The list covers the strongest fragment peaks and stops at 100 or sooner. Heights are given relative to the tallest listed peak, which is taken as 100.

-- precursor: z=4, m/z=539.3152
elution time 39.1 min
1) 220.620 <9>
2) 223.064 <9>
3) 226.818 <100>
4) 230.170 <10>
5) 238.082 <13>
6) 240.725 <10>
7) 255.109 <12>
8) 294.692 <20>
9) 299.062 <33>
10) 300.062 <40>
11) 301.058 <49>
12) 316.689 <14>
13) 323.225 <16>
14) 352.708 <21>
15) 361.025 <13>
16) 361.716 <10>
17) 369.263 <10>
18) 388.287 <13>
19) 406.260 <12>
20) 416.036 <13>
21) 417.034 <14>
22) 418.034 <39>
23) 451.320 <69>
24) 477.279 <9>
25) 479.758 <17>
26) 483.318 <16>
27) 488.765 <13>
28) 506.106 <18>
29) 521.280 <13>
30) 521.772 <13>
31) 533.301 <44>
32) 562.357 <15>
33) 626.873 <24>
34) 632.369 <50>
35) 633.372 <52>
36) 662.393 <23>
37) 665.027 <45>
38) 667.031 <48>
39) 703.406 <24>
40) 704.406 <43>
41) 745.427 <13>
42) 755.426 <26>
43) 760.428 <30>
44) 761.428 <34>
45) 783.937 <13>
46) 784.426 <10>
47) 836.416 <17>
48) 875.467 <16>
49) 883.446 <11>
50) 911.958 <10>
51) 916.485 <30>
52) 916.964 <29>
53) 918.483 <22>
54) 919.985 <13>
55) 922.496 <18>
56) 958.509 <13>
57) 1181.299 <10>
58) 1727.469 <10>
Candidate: (tmtpro)-K(tmtpro)VEASEAADGHK(tmtpro)
Estimated probability: 99%
PTMs: a TMTpro tag on the N-terminus, a TMTpro tag on K1 and a TMTpro tag on K12 | Formula: C75[13C]21H159N19[15N]6O29 | Monoisotopic mass: 2153.2262 Da | Error: +2.5 ppm | Share of listed intensity explained: 18% | Bonds covered: 9 of 11 | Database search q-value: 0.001 | Protein: Uncharacterized protein (Bd0274, Q6MR27) | Protein positions: 170-181 | Taxon: Bdellovibrio bacteriovorus | Precursor neutral mass: 2153.232 Da
Labelled peaks: 451.32 -> y1 | 294.69 -> y2^2 | 760.43 -> y4 | 369.26 -> b1^2 | 483.32 -> b3^2 | 562.36 -> b5^2 | 626.87 -> b6^2 | 662.39 -> b7^2 | 755.43 -> b9^2 | 783.94 -> b10^2

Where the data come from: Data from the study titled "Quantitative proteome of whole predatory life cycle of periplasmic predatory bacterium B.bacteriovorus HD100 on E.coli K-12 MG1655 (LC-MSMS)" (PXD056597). Derived from Bdellovibrio bacteriovorus HD100. Sample details: strain: HD100 and K-12 MG1655; material: cell pellet; genotype: wild type; medium: Ca/HEPES buffer. Proteins were cut into peptides with trypsin. Data acquired on Orbitrap Fusion Lumos.